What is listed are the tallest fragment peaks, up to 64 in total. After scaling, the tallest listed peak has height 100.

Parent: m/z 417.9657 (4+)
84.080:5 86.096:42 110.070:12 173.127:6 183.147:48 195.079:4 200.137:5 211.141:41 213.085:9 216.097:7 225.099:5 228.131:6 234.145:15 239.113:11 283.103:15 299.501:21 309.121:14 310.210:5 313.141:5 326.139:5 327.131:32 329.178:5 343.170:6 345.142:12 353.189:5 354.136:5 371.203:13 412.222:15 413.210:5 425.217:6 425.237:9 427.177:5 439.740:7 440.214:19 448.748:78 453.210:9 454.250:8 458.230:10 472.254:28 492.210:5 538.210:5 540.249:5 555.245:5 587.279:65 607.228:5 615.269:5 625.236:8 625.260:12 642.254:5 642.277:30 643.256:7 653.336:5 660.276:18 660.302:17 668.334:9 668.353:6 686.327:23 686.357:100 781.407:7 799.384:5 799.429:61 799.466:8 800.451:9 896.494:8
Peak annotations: Imm-K-NH3 (84.080), Imm-L/I (86.096), Imm-H (110.070), b2-H2O+ (213.085), int TN (216.097), int HS (225.099), y2+ (234.145), int TH (239.113), y8+++ (299.501), b3-H2O+ (327.131), b3+ (345.142), y3-H2O+ (353.189), y3+ (371.203), y8-H2O++ (439.740), b4-H2O+ (440.214), y8++ (448.748), int VDTH (453.210), b4+ (458.230), y4+ (472.254), b5-H2O+ (555.245), y5+ (587.279), b6-H2O+ (642.277), b6-NH3+ (643.256), b6+ (660.276), y6-H2O+ (668.334), y6+ (686.357), y7-H2O+ (781.407), y7+ (799.429), y8+ (896.494)
Ranking:
- ETNLDSLPLVDTHSK (confidence 0.99)
PTMs: none | Chemical formula: C71H117N19O27 | Bonds covered: 10 of 14 | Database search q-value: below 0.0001 | Protein: Vimentin (VIM, P08670) | Order not fixed by the main ion series: E1-N3, D5-S6, S14-K15

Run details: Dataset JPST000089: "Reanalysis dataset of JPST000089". This sample is of Homo sapiens origin. Experimental condition: strain: TIG-120; material: dermal fibroblast cells. The peptides come from proteins digested with trypsin. Instrument = TripleTOF 5600.